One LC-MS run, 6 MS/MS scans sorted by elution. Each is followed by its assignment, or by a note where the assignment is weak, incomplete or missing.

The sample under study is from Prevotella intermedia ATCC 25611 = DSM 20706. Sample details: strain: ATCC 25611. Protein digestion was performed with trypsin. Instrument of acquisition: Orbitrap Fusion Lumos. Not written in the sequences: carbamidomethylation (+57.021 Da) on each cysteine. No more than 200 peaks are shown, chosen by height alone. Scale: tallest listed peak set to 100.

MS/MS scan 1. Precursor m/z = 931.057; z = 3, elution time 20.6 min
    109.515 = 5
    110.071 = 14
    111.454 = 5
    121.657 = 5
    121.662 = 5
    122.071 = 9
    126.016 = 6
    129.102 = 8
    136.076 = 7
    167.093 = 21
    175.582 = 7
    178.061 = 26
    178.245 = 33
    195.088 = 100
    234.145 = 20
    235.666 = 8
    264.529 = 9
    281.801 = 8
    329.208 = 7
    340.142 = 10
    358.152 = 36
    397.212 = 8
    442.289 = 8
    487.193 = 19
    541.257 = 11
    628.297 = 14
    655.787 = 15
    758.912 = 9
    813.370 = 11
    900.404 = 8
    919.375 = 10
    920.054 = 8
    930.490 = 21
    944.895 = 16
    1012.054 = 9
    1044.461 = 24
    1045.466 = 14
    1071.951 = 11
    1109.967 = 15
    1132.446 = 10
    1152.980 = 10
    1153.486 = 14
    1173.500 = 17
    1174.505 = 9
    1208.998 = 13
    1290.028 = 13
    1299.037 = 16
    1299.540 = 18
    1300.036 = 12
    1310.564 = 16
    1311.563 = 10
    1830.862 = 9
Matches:
#1 GHYESGSGQTSGFGQ(deam)HESGSGQSSGYSK [uncertain, 55%]
#2 GHYESGSGQ(deam)TSGFGQHESGSGQSSGYSK [outside chance, 20%]
#3 GHYESGSGQTSGFGQHESGSGQSSGYSK as its M+1 isotope [outside chance, 5%]
#4 something unlisted [outside chance, 20%]
Assignments for the leading candidate:
m/z 110.071: immonium H
m/z 129.102: y1-H2O
m/z 136.076: immonium Y
m/z 167.093: a2
m/z 195.088: b2
m/z 234.145: y2
m/z 340.142: b3-H2O
m/z 358.152: b3
m/z 397.212: y3
m/z 487.193: b4
m/z 541.257: y5
m/z 628.297: y6
m/z 655.787: y13++
m/z 813.370: y8
m/z 900.404: y9
m/z 944.895: y19++
m/z 1044.461: y11
m/z 1045.466: y11 isotope
m/z 1071.951: y22-H2O++
m/z 1152.980: y24++
m/z 1153.486: y24++ isotope
m/z 1173.500: y12
m/z 1174.505: y12 isotope
m/z 1208.998: y25-NH3++
m/z 1290.028: y26-H2O++
m/z 1299.037: y26++
m/z 1299.540: y26++ isotope
m/z 1300.036: y26++ 2nd isotope
m/z 1310.564: y13
m/z 1311.563: y13 isotope

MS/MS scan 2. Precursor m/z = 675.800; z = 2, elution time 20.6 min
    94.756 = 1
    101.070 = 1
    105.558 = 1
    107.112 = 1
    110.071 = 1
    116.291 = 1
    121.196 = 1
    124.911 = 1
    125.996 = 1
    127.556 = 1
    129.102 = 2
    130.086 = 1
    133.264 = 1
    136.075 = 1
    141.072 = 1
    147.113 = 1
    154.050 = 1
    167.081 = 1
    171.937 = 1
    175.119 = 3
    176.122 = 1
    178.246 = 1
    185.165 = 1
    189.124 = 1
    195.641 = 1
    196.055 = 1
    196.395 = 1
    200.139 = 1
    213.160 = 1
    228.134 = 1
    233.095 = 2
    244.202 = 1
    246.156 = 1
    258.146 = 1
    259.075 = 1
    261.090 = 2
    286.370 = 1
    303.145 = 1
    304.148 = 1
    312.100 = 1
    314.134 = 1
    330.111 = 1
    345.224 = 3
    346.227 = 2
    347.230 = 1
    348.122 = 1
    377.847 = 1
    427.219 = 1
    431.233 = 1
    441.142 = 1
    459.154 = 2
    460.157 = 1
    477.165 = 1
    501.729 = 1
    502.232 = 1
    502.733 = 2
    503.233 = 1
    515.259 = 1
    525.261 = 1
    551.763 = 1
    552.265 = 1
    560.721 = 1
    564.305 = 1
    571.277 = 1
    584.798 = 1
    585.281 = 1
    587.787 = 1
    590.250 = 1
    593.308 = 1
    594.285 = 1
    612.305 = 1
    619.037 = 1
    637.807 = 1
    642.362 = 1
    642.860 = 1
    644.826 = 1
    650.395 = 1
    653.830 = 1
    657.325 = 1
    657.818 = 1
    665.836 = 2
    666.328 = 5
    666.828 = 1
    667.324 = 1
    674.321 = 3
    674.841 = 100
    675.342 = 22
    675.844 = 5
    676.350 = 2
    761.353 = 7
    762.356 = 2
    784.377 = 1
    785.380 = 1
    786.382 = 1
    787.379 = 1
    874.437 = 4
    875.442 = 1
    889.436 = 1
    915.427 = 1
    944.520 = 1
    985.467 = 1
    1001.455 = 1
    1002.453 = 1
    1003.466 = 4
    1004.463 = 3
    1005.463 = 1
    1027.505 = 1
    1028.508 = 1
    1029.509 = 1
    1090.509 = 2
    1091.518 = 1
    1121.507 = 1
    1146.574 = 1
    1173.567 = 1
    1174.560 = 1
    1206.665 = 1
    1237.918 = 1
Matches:
#1 M(diox)PSELSGGEQQR [probable, 90%]
Assignments:
m/z 101.070: immonium Q
m/z 175.119: y1
m/z 176.122: y1 isotope
m/z 233.095: a2
m/z 258.146: internal-LSG
m/z 261.090: b2
m/z 314.134: internal-PSE
m/z 330.111: b3-H2O
m/z 348.122: b3
m/z 427.219: internal-PSEL
m/z 431.233: y3
m/z 459.154: b4-H2O
m/z 460.157: b4-H2O isotope
m/z 477.165: b4
m/z 585.281: y11-H2O++
m/z 590.250: b5
m/z 594.285: y11++
m/z 761.353: y7
m/z 762.356: y7 isotope
m/z 874.437: y8
m/z 875.442: y8 isotope
m/z 985.467: y9-H2O
m/z 1090.509: y10
m/z 1091.518: y10 isotope

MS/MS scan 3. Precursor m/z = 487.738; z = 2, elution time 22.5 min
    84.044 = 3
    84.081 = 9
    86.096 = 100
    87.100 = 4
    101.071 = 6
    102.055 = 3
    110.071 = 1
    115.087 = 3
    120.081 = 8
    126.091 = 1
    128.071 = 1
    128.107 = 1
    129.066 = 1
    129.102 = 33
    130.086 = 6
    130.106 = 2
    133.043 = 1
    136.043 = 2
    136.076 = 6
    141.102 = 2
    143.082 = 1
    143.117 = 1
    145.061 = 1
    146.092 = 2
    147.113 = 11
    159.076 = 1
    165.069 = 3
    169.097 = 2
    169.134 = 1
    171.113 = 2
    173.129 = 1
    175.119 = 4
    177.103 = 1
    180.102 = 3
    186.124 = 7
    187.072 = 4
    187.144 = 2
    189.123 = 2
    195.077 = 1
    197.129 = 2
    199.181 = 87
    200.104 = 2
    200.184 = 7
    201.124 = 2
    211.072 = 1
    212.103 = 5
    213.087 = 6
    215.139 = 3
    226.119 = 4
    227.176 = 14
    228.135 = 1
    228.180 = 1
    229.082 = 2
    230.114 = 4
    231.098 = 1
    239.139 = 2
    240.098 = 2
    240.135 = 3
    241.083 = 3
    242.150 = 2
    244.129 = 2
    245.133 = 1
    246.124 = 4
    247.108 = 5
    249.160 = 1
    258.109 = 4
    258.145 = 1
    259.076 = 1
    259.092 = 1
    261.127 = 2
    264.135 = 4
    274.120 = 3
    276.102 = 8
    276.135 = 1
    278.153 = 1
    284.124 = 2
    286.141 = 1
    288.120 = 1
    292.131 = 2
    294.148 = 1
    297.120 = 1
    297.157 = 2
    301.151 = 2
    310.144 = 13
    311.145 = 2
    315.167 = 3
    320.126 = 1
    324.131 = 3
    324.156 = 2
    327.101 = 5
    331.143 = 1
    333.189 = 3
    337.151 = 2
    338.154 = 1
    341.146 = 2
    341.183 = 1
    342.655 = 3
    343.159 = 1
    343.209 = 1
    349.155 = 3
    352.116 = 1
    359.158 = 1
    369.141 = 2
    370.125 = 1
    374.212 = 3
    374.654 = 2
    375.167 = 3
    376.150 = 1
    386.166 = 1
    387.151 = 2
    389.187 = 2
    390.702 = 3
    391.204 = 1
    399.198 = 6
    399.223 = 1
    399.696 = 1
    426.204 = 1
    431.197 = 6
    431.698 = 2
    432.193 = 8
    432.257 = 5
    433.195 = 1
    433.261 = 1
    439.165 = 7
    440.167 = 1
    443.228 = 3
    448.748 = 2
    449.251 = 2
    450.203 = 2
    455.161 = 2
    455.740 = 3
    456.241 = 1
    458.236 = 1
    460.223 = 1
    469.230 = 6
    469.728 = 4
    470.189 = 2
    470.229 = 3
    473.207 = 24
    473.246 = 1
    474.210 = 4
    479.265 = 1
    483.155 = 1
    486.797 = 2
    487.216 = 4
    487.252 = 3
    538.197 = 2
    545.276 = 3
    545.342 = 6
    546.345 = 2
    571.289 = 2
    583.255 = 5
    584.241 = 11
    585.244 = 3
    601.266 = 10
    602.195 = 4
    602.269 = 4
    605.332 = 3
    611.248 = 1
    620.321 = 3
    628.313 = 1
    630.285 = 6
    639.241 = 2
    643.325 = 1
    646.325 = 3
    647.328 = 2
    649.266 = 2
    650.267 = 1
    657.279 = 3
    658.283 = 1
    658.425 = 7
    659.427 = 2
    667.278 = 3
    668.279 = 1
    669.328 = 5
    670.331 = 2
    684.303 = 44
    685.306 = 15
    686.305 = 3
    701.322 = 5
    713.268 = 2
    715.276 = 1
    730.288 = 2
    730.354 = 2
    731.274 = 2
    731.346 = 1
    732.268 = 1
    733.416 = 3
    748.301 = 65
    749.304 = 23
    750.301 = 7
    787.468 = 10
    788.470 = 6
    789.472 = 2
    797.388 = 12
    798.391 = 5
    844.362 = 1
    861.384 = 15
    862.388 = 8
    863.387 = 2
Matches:
#1 LIM(ox)QYM(diox)K [probable, 90%]
Assignments:
m/z 84.044: immonium Q-NH3
m/z 84.081: immonium K-NH3
m/z 86.096: immonium L/I
m/z 87.100: immonium L/I isotope
m/z 101.071: immonium Q
m/z 129.102: y1-H2O
m/z 130.086: y1-NH3
m/z 130.106: y1-H2O isotope
m/z 136.076: immonium Y
m/z 147.113: y1
m/z 199.181: a2
m/z 200.184: a2 isotope
m/z 227.176: b2
m/z 228.180: b2 isotope
m/z 261.127: internal-IM(ox)
m/z 276.102: internal-M(ox)Q
m/z 292.131: y2-H2O
m/z 310.144: y2
m/z 311.145: y2 isotope
m/z 327.101: internal-YM(diox)
m/z 342.655: y5-CH4SO++
m/z 343.159: y5-CH4SO++ isotope
m/z 374.212: b3
m/z 374.654: y5++
m/z 389.187: internal-IM(ox)Q
m/z 399.198: y6-CH4SO++
m/z 399.696: y6-CH4SO++ isotope
m/z 431.197: y6++
m/z 431.698: y6++ isotope
m/z 439.165: internal-M(ox)QY
m/z 440.167: internal-M(ox)QY isotope
m/z 455.161: internal-QYM(diox)
m/z 455.740: prec-CH4SO++
m/z 456.241: prec-CH4SO++ isotope
m/z 473.207: y3
m/z 474.210: y3 isotope
m/z 583.255: y4-H2O
m/z 584.241: y4-NH3
m/z 585.244: y4-NH3 isotope
m/z 601.266: y4
m/z 602.195: internal-M(ox)QYM(diox)
m/z 602.269: y4 isotope
m/z 684.303: y5-CH4SO
m/z 685.306: y5-CH4SO isotope
m/z 686.305: y5-CH4SO 2nd isotope
m/z 731.274: y5-NH3
m/z 748.301: y5
m/z 749.304: y5 isotope
m/z 750.301: y5 2nd isotope
m/z 797.388: y6-CH4SO
m/z 798.391: y6-CH4SO isotope
m/z 844.362: y6-NH3
m/z 861.384: y6
m/z 862.388: y6 isotope
m/z 863.387: y6 2nd isotope

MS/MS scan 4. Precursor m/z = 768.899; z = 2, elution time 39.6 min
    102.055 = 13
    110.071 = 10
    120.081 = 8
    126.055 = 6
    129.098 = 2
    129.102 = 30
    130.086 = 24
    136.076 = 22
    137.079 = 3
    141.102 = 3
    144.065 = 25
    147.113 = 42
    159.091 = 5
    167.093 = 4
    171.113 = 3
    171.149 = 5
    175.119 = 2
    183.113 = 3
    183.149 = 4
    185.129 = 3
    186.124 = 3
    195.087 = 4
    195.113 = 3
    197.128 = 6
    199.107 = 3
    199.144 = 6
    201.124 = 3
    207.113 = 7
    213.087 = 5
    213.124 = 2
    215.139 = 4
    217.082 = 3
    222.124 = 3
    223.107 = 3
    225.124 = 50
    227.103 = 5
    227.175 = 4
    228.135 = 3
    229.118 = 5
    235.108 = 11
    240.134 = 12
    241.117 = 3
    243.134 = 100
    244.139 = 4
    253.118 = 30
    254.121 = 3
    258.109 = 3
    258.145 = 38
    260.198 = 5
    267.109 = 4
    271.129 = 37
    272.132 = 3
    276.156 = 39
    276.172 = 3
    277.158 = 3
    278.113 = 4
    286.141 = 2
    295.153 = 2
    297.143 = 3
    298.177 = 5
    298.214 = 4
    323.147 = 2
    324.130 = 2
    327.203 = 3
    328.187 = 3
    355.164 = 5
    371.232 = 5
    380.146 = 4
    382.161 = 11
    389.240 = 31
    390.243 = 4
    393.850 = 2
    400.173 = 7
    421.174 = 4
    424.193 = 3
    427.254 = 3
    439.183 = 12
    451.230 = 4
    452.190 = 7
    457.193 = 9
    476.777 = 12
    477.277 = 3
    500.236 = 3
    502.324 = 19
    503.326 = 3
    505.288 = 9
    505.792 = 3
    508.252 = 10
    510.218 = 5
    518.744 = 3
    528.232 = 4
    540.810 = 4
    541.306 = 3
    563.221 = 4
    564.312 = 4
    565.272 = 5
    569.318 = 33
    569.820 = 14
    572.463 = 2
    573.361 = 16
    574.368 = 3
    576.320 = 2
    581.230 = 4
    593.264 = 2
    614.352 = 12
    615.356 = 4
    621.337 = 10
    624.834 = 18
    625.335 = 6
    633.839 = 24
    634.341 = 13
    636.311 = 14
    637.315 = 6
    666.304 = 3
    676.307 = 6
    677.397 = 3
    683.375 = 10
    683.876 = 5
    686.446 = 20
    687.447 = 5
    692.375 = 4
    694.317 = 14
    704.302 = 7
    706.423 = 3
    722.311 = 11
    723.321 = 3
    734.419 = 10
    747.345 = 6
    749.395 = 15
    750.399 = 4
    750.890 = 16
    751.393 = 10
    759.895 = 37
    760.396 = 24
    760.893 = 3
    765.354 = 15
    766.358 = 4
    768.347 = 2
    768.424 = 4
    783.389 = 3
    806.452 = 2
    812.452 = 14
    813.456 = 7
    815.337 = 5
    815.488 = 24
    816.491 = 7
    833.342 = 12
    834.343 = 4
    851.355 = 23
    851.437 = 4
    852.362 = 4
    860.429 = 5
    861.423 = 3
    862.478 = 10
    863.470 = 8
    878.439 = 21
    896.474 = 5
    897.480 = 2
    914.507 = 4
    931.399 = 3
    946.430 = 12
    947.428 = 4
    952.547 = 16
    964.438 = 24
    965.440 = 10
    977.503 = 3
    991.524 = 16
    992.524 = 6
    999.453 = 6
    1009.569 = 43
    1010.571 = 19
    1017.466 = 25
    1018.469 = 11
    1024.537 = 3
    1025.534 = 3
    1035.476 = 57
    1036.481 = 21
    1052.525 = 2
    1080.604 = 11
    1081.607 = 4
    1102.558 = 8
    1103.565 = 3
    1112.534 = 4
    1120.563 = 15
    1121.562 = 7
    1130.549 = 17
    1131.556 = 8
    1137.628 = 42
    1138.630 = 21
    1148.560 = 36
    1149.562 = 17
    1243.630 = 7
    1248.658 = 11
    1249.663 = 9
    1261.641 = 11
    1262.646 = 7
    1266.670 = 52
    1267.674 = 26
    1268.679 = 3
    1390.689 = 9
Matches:
#1 (ac)-EVEGAGHELALLEK [outside chance, 25%]
#2 something unlisted [favoured, 75%]
Assignments:
m/z 102.055: immonium E
m/z 110.071: immonium H
m/z 129.102: y1-H2O
m/z 130.086: y1-NH3
m/z 144.065: a1
m/z 147.113: y1
m/z 167.093: internal-GH-CO
m/z 185.129: internal-LA
m/z 195.087: internal-GH
m/z 201.124: internal-VE-CO
m/z 227.175: internal-LL
m/z 229.118: internal-VE
m/z 243.134: a2
m/z 244.139: a2 isotope
m/z 253.118: b2-H2O
m/z 254.121: b2-H2O isotope
m/z 258.109: internal-EGA
m/z 258.145: y2-H2O
m/z 267.109: internal-HE
m/z 271.129: b2
m/z 272.132: b2 isotope
m/z 276.156: y2
m/z 277.158: y2 isotope
m/z 286.141: internal-VEG
m/z 298.214: internal-LAL
m/z 323.147: internal-GAGH
m/z 324.130: internal-GHE
m/z 371.232: y3-H2O
m/z 382.161: b3-H2O
m/z 389.240: y3
m/z 390.243: y3 isotope
m/z 400.173: b3
m/z 427.254: internal-ELAL
m/z 439.183: b4-H2O
m/z 451.230: internal-HELA
m/z 457.193: b4
m/z 476.777: y8++
m/z 477.277: y8++ isotope
m/z 500.236: a5
m/z 502.324: y4
m/z 503.326: y4 isotope
m/z 505.288: y9++
m/z 505.792: y9++ isotope
m/z 510.218: b5-H2O
m/z 528.232: b5
m/z 540.810: y10++
m/z 541.306: y10++ isotope
m/z 569.318: y11++
m/z 569.820: y11++ isotope
m/z 573.361: y5
m/z 574.368: y5 isotope
m/z 624.834: y12-H2O++
m/z 625.335: y12-H2O++ isotope
m/z 633.839: y12++
m/z 634.341: y12++ isotope
m/z 683.375: y13++
m/z 683.876: y13++ isotope
m/z 686.446: y6
m/z 687.447: y6 isotope
m/z 694.317: a7
m/z 704.302: b7-H2O
m/z 722.311: b7
m/z 759.895: prec-H2O++
m/z 760.396: prec-H2O++ isotope
m/z 760.893: prec-H2O++ 2nd isotope
m/z 815.488: y7
m/z 816.491: y7 isotope
m/z 833.342: b8-H2O
m/z 834.343: b8-H2O isotope
m/z 851.355: b8
m/z 852.362: b8 isotope
m/z 946.430: b9-H2O
m/z 947.428: b9-H2O isotope
m/z 952.547: y8
m/z 964.438: b9
m/z 965.440: b9 isotope
m/z 1009.569: y9
m/z 1010.571: y9 isotope
m/z 1017.466: b10-H2O
m/z 1018.469: b10-H2O isotope
m/z 1035.476: b10
m/z 1036.481: b10 isotope
m/z 1080.604: y10
m/z 1081.607: y10 isotope
m/z 1120.563: a11
m/z 1121.562: a11 isotope
m/z 1130.549: b11-H2O
m/z 1131.556: b11-H2O isotope
m/z 1137.628: y11
m/z 1138.630: y11 isotope
m/z 1148.560: b11
m/z 1149.562: b11 isotope
m/z 1243.630: b12-H2O
m/z 1248.658: y12-H2O
m/z 1249.663: y12-H2O isotope
m/z 1261.641: b12
m/z 1262.646: b12 isotope
m/z 1266.670: y12
m/z 1267.674: y12 isotope
m/z 1268.679: y12 2nd isotope
m/z 1390.689: b13

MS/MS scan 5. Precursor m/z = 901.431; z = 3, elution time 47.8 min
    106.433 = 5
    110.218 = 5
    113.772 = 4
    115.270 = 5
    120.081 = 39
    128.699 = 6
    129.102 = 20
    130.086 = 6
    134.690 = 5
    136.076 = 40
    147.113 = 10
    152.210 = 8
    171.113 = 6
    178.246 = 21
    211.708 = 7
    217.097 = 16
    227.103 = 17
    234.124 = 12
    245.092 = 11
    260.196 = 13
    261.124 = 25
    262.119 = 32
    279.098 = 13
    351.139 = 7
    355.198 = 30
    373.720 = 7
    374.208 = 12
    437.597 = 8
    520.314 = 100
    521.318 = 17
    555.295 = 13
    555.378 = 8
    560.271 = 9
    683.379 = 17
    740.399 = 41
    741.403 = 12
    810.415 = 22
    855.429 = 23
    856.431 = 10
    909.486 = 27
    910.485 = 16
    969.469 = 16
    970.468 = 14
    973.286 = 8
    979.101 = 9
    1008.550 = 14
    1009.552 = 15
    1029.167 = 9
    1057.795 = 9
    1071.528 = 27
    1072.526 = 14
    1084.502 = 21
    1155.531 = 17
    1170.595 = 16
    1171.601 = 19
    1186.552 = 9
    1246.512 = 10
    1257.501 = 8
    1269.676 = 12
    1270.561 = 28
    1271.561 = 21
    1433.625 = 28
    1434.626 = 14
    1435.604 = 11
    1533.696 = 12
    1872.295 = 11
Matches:
#1 FNPEKPWTAVVYDADNN(deam)GYPYLK [secure, 98%]
Assignments:
m/z 120.081: immonium F
m/z 129.102: y1-H2O
m/z 130.086: y1-NH3
m/z 136.076: immonium Y
m/z 147.113: y1
m/z 171.113: internal-AV
m/z 227.103: internal-PE
m/z 234.124: a2
m/z 245.092: b2-NH3
m/z 260.196: y2
m/z 261.124: internal-YP
m/z 262.119: b2
m/z 279.098: internal-YD
m/z 355.198: internal-PEK
m/z 374.208: internal-PYL
m/z 520.314: y4
m/z 521.318: y4 isotope
m/z 555.295: internal-PWTAV
m/z 683.379: y5
m/z 740.399: y6
m/z 741.403: y6 isotope
m/z 855.429: y7
m/z 856.431: y7 isotope
m/z 969.469: y8
m/z 970.468: y8 isotope
m/z 1071.528: b9
m/z 1072.526: b9 isotope
m/z 1084.502: y9
m/z 1155.531: y10
m/z 1170.595: b10
m/z 1171.601: b10 isotope
m/z 1269.676: b11
m/z 1270.561: y11
m/z 1271.561: y11 isotope
m/z 1433.625: y12
m/z 1434.626: y12 isotope

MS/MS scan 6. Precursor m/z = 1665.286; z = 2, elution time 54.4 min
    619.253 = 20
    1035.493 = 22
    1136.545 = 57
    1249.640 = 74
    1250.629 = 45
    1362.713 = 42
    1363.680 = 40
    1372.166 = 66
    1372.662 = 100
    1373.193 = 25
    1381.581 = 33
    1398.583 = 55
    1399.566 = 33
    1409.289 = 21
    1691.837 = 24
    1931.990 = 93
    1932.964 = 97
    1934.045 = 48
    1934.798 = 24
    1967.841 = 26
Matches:
#1 VDENEPQTNQGGEPE(me)ETVILTDVTDFPDVK [outside chance, 20%]
#2 VDENEPQTNQGGEPEE(me)TVILTDVTDFPDVK [outside chance, 20%]
#3 something unlisted [uncertain, 60%]
Assignments for the leading candidate:
m/z 1035.493: y9
m/z 1136.545: y10
m/z 1249.640: y11
m/z 1362.713: y12
m/z 1372.166: y25++
m/z 1372.662: y25++ isotope
m/z 1398.583: b13
m/z 1931.990: y17
m/z 1967.841: b18